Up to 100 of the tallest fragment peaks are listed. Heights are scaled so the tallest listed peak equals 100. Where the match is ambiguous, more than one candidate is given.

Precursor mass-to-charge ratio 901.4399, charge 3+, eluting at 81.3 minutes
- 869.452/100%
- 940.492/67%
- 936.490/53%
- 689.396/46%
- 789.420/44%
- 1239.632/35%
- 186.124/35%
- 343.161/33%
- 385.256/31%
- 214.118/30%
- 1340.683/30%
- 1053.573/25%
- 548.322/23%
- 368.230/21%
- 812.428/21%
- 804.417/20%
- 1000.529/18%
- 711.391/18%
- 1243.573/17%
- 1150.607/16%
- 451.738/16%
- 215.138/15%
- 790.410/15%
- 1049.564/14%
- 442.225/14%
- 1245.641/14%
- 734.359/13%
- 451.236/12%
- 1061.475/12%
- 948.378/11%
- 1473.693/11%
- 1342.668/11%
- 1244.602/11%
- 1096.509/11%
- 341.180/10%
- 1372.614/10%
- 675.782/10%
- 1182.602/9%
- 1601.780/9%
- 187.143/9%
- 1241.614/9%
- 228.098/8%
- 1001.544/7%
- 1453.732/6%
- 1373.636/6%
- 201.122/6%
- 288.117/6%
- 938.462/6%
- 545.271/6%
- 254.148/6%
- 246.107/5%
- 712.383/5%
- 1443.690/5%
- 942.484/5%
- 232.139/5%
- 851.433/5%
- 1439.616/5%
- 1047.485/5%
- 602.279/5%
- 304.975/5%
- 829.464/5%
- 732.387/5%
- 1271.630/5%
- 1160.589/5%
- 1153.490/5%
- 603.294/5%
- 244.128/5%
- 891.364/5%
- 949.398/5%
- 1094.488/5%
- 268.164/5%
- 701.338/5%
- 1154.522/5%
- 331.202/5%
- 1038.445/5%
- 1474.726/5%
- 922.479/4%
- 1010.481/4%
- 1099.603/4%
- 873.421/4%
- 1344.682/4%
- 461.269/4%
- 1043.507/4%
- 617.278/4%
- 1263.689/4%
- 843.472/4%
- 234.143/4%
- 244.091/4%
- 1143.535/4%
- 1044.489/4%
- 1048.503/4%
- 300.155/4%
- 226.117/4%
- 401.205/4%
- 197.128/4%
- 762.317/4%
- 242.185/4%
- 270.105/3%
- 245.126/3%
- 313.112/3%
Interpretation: MEK[+43.0058]LGC[+57.0215]EGLSTLTGELAGTYYPLR
P(correct): 80%
Could also be: [+43.0058]-MEKLGC[+57.0215]EGLSTLTGELAGTYYPLR 10%
Peak assignments (best match):
* 869.452 = y7
* 940.492 = y8
* 1239.632 = y11
* 385.256 = y3
* 1340.683 = y12
* 1053.573 = y9
* 548.322 = y4
* 368.230 = y3-NH3
* 812.428 = y6
* 711.391 = y5
* 1061.475 = b9
* 948.378 = b8
* 1182.602 = y10
* 288.117 = TGE internal
* 545.271 = b4
* 851.433 = y7-H2O
* 891.364 = b7
* 922.479 = y8-H2O
* 873.421 = b16-NH3++
* 300.155 = EGL internal
* 401.205 = LTGE internal
* 762.317 = b6

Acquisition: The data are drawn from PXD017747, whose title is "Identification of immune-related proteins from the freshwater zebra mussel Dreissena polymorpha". organism=Dreissena polymorpha. The protease used was trypsin. Spectra were acquired on Q Exactive HF.